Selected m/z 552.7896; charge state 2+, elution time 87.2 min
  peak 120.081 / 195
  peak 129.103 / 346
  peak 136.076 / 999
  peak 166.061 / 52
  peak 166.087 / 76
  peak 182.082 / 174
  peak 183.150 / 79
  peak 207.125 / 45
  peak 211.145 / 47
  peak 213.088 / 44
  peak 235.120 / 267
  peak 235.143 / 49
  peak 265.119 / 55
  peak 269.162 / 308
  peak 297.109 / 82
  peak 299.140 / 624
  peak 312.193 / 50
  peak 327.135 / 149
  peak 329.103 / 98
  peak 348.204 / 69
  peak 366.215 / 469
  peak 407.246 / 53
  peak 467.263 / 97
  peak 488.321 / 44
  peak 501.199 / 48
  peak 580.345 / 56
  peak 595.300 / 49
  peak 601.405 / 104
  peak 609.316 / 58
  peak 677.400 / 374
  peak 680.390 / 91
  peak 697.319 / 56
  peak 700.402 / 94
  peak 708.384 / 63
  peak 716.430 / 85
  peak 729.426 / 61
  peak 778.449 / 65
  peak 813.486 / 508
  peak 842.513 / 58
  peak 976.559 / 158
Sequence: YYTPITPHL
Assignment confidence: 99%
Mods: none
Monoisotopic mass: 1103.5651 Da
Mass error: -0.5 ppm
Matched intensity: 59%
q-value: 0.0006
Taxon: Homo sapiens
Peak assignments:
  peak 120.081 / 195 (unassigned)
  peak 129.103 / 346 (unassigned)
  peak 136.076 / 999 (immonium Y)
  peak 166.061 / 52 (unassigned)
  peak 166.087 / 76 (unassigned)
  peak 182.082 / 174 (unassigned)
  peak 183.150 / 79 (internal PI-CO)
  peak 207.125 / 45 (internal PH-CO)
  peak 211.145 / 47 (internal PI)
  peak 213.088 / 44 (unassigned)
  peak 235.120 / 267 (internal PH)
  peak 235.143 / 49 (unassigned)
  peak 265.119 / 55 (internal YT)
  peak 269.162 / 308 (y2)
  peak 297.109 / 82 (unassigned)
  peak 299.140 / 624 (a2)
  peak 312.193 / 50 (internal TPI)
  peak 327.135 / 149 (b2)
  peak 329.103 / 98 (unassigned)
  peak 348.204 / 69 (y3-H2O)
  peak 366.215 / 469 (y3)
  peak 407.246 / 53 (unassigned)
  peak 467.263 / 97 (y4)
  peak 488.321 / 44 (unassigned)
  peak 501.199 / 48 (unassigned)
  peak 580.345 / 56 (y5)
  peak 595.300 / 49 (unassigned)
  peak 601.405 / 104 (unassigned)
  peak 609.316 / 58 (unassigned)
  peak 677.400 / 374 (y6)
  peak 680.390 / 91 (unassigned)
  peak 697.319 / 56 (unassigned)
  peak 700.402 / 94 (unassigned)
  peak 708.384 / 63 (unassigned)
  peak 716.430 / 85 (unassigned)
  peak 729.426 / 61 (unassigned)
  peak 778.449 / 65 (y7)
  peak 813.486 / 508 (unassigned)
  peak 842.513 / 58 (unassigned)
  peak 976.559 / 158 (unassigned)

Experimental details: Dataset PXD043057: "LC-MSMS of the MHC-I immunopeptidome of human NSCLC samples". Sample organism: Homo sapiens. The sample: material: lung tumor tissue; clinical group: non-small cell lung carcinoma; extract: MHC class I immunoprecipitation (W6/32), eluted peptides. Keep in mind that nobody digested this sample with a protease before measuring it. Measured on orbitrap.